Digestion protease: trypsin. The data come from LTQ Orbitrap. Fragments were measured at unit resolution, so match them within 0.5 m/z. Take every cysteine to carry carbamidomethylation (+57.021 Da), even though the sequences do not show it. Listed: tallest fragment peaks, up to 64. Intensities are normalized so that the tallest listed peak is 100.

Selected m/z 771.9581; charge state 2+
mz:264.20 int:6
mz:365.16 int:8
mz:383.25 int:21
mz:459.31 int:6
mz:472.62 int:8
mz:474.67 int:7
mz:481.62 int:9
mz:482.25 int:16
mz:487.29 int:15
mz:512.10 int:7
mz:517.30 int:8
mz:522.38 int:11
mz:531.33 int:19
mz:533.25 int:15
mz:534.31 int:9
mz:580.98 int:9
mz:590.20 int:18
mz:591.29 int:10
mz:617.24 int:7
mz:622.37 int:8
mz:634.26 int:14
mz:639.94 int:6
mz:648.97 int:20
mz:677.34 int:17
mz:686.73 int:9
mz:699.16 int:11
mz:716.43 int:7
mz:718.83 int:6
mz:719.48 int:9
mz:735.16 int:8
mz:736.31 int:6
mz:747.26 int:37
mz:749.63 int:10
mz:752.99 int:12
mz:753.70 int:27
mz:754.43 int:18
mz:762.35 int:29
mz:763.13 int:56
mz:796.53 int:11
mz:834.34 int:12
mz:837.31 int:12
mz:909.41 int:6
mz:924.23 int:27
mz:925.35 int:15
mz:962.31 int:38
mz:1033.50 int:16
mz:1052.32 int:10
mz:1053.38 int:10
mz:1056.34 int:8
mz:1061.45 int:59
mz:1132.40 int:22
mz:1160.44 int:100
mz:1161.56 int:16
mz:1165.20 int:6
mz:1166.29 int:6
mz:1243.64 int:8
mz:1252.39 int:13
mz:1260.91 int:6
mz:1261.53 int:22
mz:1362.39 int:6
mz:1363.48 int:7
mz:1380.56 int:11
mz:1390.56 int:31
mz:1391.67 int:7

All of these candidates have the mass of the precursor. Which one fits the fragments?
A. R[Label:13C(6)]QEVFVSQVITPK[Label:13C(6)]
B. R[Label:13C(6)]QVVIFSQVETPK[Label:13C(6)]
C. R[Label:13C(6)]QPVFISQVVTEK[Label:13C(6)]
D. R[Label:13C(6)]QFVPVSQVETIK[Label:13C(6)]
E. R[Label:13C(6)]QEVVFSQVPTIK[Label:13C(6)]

(C)
Count the b and y ions that match: 4 for A, 4 for B, 19 for C, 6 for D and 5 for E.

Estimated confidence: 99%
Assigned peaks:
383.25 → y3
482.25 → y4
909.41 → y8
1056.34 → y9
1252.39 → y11
1380.56 → y12
487.29 → b4
634.26 → b5
747.26 → b6
834.34 → b7
962.31 → b8
481.62 → b8^2
1061.45 → b9
531.33 → b9^2
1160.44 → b10
1261.53 → b11
1390.56 → b12
1363.48 → y12-NH3
617.24 → b5-NH3
1243.64 → b11-H2O
459.31 → a4
580.98 → y5 or b10^2
763.13 → parent-H2O^2
1161.56 → b10 iso1
1391.67 → b12 iso1